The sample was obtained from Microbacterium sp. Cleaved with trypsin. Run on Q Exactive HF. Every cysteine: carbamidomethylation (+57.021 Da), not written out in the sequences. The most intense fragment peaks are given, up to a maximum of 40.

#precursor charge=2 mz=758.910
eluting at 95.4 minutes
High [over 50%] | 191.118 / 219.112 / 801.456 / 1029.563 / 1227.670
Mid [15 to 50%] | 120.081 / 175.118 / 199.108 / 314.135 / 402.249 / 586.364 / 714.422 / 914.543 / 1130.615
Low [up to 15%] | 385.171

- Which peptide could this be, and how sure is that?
  * AFAPTDLSQAIAGVR (prob. 0.99)

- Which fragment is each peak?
  1227.670,y12
801.456,y8
219.112,b2
191.118,a2
1029.563,y10
1130.615,y11
914.543,y9
314.135,PTD internal
714.422,y7
402.249,y4
199.108,PT internal
586.364,y6
175.118,y1
120.081,imm F
385.171,APTD internal

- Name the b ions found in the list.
  b2.

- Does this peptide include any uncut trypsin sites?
  Count: 0.

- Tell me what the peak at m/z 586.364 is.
  The annotation at m/z 586.364 is y6, which stands for the last 6 residues (AIAGVR), charge 1+.

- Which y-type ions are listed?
  y1, y4, y6, y7, y8, y9, y10, y11 and y12.